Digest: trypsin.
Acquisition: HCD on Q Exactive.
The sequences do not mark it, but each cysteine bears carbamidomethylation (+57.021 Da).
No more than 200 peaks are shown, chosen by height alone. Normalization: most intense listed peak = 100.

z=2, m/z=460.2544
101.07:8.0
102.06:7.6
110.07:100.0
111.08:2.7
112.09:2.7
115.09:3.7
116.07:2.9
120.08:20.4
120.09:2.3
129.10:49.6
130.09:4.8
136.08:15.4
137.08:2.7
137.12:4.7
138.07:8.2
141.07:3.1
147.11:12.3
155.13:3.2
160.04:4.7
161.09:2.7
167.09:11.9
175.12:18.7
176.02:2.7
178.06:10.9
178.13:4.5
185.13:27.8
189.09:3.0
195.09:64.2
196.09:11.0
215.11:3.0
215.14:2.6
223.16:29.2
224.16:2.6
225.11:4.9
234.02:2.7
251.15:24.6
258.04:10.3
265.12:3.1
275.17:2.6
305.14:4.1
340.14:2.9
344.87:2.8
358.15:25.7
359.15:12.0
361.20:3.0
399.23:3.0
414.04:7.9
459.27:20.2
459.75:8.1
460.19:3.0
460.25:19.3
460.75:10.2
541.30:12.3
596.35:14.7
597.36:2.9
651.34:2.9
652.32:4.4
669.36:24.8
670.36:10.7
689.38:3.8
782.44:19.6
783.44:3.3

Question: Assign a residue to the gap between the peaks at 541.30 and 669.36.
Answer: Peak-to-peak difference 128.06; matches glutamine (Q), residue mass 128.06.

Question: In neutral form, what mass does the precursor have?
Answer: 918.494 Da, calculated as (m/z − 1.00728) × 2.

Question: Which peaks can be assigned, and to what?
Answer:
  101.07 imm. Q
  110.07 imm. H
  111.08 imm. H M+1
  185.13 y1+
  223.16 a2+
  224.16 a2+ M+1
  251.15 b2+
  361.20 b3-H2O+
  399.23 y3+
  541.30 y5+
  669.36 y6+
  670.36 y6+ M+1
  782.44 y7+
  783.44 y7+ M+1

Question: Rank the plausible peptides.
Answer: HLQAAVDR[Label:13C(6)15N(4)]
Estimated probability: 99%

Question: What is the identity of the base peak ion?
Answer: m/z: 110.07 | Ion: imm. H | Description: the immonium ion of histidine

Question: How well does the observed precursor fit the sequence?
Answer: Compared with the calculated m/z (460.2528), the error amounts to +3.4 ppm.

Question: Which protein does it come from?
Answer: Protein bicaudal D homolog 2 (BICD2, Q8TD16, Homo sapiens), residues 640 to 647.

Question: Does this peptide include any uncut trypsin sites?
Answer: The peptide contains none.